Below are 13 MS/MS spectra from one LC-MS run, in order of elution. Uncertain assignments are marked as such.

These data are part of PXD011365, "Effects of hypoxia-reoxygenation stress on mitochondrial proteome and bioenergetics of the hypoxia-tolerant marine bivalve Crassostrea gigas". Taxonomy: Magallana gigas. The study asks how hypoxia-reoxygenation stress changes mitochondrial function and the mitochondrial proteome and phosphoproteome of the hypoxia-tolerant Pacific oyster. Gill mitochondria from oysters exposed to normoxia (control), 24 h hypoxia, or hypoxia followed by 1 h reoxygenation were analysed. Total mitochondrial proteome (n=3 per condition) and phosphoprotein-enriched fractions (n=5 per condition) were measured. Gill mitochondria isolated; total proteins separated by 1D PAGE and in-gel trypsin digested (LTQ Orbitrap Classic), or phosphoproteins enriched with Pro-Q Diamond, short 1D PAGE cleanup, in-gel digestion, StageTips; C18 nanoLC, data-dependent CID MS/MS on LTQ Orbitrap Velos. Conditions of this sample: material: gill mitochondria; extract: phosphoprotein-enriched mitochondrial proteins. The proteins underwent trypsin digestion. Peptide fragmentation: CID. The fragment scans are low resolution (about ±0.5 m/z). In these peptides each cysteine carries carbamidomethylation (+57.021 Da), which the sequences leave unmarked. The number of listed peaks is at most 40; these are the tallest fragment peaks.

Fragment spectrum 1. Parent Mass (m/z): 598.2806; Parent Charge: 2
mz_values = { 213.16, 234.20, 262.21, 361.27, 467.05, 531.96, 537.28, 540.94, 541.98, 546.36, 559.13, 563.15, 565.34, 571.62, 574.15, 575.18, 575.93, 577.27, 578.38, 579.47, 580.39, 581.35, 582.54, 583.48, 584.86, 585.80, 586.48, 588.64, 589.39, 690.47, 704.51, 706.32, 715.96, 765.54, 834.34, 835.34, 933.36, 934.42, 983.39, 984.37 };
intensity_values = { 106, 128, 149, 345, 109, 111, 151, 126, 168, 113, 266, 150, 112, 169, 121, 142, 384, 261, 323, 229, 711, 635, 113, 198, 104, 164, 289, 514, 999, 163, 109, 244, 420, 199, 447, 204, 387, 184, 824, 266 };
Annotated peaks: 577.27 is y5+, 706.32 is y6+, 834.34 is y7+, 933.36 is y8+, 540.94 is y9++, 262.21 is b2+, 361.27 is b3+, 234.20 is a2+, 588.64 is precursor-H2O++, 835.34 is y7+ isotope, 934.42 is y8+ isotope
Candidate sequences:
1. NFVQEPM[Oxidation]GEK selected as M+1: 0.25
2. LVGGDTEYEGR: 0.10
More than one peptide fits the precursor and some of the fragments.
Measured neutral mass: 1194.547 Da (M+1 peak)

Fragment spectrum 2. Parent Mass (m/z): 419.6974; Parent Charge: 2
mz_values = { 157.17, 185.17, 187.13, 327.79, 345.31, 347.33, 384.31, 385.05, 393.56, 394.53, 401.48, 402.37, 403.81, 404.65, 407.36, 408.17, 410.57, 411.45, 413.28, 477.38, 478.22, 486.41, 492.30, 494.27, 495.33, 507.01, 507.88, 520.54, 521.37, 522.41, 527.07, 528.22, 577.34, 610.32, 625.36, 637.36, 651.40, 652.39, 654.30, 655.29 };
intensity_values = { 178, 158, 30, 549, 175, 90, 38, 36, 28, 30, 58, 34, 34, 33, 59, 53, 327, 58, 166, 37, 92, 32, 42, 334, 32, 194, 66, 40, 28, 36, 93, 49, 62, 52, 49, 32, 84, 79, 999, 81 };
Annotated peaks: 347.33 is y3+, 494.27 is y4+, 654.30 is y5+, 327.79 is y5++, 384.31 is y6++, 185.17 is b2+, 345.31 is b3+, 492.30 is b4+, 637.36 is y5-NH3+, 157.17 is a2+ or y1-H2O+, 410.57 is precursor-H2O++, 495.33 is y4+ isotope, 655.29 is y5+ isotope
Candidate sequences:
1. AICFGDR: 0.70
Measured neutral mass: 837.380 Da

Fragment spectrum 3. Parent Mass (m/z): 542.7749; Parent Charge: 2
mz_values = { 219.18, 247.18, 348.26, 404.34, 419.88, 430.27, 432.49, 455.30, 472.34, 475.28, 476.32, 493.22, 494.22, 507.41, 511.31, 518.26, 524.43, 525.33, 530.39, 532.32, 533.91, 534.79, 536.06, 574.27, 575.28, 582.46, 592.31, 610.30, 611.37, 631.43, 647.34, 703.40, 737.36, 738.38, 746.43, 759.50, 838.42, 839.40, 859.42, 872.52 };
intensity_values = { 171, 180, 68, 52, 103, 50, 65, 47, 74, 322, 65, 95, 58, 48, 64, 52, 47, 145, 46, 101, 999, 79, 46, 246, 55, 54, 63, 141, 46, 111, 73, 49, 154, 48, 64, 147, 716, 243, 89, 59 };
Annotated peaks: -
Candidate sequences: not identified
Measured neutral mass: 1083.535 Da

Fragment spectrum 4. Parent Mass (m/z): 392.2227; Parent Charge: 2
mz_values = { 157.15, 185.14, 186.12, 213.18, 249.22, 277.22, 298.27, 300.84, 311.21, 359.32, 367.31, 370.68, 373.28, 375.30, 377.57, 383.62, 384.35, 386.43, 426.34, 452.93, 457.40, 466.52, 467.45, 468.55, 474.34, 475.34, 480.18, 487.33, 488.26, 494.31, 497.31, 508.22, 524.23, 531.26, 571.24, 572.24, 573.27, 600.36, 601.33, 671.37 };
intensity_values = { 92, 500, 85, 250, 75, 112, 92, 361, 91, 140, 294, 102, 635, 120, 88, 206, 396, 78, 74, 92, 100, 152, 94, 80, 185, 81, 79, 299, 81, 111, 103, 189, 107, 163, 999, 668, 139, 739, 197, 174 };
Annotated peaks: -
Candidate sequences: unidentified
Measured neutral mass: 782.431 Da

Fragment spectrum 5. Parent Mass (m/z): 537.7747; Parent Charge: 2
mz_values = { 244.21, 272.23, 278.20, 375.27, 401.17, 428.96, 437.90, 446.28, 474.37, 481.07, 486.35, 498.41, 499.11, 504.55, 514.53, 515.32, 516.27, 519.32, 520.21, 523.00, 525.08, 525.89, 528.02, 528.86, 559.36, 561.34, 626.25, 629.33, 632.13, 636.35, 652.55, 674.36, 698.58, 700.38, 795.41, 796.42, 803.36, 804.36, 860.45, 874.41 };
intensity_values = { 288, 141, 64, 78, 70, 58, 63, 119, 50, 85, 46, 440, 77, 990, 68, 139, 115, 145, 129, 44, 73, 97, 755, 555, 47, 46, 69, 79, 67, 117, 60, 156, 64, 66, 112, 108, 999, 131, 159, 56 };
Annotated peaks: -
Candidate sequences: no peptide assigned
Measured neutral mass: 1073.535 Da

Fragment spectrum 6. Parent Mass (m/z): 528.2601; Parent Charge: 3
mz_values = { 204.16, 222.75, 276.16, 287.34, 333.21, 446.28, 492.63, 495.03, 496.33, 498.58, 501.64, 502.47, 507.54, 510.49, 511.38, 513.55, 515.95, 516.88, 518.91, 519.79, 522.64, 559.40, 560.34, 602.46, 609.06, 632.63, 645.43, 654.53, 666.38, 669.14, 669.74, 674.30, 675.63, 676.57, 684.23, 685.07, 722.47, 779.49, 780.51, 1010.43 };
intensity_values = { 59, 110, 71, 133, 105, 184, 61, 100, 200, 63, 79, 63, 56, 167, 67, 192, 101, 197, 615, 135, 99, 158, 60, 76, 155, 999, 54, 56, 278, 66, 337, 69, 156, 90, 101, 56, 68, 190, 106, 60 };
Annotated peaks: 276.16 is y2+, 446.28 is y4+, 559.40 is y5+, 674.30 is y6+, 560.34 is y5+ isotope
Candidate sequences:
1. TKSGNCPYDIAVTR selected as M+1: 0.45
2. DPKPNGGWGDIRDR: 0.15
More than one peptide fits the precursor and some of the fragments.
Measured neutral mass: 1581.758 Da (M+1 peak)

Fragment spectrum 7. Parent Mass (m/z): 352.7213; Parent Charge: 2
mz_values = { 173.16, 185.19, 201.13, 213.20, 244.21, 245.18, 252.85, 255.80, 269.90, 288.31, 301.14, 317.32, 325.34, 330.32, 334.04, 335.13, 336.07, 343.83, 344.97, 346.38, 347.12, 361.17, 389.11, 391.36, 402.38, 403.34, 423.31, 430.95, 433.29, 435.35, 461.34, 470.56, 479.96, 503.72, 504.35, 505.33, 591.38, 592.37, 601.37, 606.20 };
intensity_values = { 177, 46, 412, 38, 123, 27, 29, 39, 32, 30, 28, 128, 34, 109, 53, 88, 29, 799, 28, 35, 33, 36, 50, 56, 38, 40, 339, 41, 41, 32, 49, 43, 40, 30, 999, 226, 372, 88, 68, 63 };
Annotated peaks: -
Candidate sequences: no reliable match
Measured neutral mass: 703.428 Da

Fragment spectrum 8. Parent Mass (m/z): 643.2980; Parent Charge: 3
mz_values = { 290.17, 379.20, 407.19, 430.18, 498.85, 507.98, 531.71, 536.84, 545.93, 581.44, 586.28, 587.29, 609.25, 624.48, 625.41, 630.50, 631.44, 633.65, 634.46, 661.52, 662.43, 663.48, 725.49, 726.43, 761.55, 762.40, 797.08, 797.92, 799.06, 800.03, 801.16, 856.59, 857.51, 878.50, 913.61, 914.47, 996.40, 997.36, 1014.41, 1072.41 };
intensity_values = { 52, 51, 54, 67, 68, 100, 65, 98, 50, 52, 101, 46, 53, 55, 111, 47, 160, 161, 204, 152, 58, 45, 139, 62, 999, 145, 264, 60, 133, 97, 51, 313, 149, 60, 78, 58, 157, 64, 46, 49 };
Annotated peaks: -
Candidate sequences: unidentified
Measured neutral mass: 1926.872 Da

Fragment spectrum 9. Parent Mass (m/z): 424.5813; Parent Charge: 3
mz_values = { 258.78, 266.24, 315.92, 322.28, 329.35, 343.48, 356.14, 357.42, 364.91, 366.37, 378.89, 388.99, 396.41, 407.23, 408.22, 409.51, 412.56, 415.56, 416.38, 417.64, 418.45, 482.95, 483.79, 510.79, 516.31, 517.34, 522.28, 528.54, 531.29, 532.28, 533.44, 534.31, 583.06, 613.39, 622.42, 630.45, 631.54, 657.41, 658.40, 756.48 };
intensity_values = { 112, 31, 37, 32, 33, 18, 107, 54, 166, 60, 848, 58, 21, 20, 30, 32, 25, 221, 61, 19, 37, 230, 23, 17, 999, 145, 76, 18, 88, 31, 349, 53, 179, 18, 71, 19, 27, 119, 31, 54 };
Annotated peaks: -
Candidate sequences: no confident match
Measured neutral mass: 1270.722 Da

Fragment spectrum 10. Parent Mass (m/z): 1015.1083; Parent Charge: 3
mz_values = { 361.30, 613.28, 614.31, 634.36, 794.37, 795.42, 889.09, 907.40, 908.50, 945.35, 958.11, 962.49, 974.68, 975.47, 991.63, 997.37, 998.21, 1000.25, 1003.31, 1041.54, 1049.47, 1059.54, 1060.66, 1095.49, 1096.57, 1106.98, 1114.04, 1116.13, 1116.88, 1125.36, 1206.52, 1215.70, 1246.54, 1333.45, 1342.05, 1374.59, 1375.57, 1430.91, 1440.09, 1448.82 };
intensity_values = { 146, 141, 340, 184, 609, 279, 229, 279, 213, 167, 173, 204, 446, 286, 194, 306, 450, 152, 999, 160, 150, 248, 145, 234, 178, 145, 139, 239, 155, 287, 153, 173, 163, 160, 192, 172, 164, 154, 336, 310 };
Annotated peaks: -
Candidate sequences: no confident match
Measured neutral mass: 3042.303 Da

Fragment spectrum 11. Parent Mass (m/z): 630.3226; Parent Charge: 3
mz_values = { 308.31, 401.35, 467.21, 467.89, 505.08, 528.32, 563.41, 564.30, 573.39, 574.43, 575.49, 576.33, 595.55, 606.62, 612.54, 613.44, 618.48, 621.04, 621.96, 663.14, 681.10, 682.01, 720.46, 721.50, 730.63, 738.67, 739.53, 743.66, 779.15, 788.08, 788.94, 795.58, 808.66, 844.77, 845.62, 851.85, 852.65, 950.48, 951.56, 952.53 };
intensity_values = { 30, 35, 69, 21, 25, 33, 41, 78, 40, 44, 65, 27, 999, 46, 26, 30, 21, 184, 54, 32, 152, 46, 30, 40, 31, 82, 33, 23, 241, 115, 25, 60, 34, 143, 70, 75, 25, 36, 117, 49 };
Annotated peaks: -
Candidate sequences: not identified
Measured neutral mass: 1887.946 Da

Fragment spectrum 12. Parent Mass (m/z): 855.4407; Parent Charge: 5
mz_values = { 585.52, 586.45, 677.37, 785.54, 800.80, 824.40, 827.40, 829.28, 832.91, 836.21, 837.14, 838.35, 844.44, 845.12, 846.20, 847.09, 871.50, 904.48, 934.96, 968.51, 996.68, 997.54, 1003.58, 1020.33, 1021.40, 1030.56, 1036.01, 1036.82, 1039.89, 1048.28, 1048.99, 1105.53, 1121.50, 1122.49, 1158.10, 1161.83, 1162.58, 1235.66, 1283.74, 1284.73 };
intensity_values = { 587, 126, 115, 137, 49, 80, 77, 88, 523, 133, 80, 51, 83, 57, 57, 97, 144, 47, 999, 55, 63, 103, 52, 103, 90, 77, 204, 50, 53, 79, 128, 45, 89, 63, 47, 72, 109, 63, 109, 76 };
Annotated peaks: -
Candidate sequences: unknown
Measured neutral mass: 4272.167 Da

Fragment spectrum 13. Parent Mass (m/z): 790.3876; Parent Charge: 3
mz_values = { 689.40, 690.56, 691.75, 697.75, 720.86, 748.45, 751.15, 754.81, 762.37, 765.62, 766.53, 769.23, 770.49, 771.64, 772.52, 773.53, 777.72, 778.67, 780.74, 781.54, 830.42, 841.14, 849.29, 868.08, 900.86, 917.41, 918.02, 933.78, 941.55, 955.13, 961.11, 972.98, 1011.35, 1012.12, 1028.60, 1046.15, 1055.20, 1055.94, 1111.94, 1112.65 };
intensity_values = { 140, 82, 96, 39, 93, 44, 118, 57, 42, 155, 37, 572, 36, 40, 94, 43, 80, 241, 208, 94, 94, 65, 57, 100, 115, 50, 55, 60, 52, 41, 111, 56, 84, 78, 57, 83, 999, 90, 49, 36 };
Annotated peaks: 689.40 is y6+, 868.08 is y14++, 917.41 is y15++, 961.11 is y16++, 1011.35 is y17++, 1055.20 is y18++, 1055.94 is b18++, 770.49 is y7-H2O+, 690.56 is y6+ isotope
Candidate sequences:
1. FLSTSVDYFKDDYVSENVLK: 0.90
Theoretical neutral mass: 2368.1475 Da | Error: -2.7 ppm | Share of listed intensity explained: 36% | Organism: Magallana gigas | Measured neutral mass: 2368.141 Da